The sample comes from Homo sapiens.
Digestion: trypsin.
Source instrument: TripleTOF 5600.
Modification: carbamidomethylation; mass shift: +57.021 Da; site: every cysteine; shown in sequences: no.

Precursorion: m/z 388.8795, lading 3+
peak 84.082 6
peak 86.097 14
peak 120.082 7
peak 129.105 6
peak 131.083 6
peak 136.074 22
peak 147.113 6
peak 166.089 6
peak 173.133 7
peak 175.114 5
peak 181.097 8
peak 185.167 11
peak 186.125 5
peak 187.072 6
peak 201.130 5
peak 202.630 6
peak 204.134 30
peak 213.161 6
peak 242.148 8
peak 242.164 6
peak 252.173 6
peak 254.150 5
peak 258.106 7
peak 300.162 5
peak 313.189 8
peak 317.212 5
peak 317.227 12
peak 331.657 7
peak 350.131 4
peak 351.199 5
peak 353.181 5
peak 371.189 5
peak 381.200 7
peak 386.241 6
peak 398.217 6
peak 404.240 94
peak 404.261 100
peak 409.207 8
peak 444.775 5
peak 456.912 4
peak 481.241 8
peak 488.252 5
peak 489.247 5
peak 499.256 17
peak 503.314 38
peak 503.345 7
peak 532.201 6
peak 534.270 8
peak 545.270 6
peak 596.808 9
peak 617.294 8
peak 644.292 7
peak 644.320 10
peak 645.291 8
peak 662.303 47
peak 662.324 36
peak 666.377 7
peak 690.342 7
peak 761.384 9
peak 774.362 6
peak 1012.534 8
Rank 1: LQAGEYVSLGK
Conf.: 99%
Modifications: none
Molecular formula: C52H85N13O17
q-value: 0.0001
Neutral mass: 1163.617 Da
Stretches of unproven order: L1-Q2, S8-L9
Peak assignments:
immonium K-NH3: 84.082
immonium L/I: 86.097
immonium Y: 136.074
y1: 147.113
y2-H2O: 186.125
y4++: 202.630
y2: 204.134
b2: 242.148
b3: 313.189
b4-NH3: 353.181
y4-H2O: 386.241
y7++: 398.217
b5-H2O: 481.241
b5: 499.256
y5: 503.314
b6-H2O: 644.292
b6-NH3: 645.291
b6: 662.324
y6: 666.377
b7: 761.384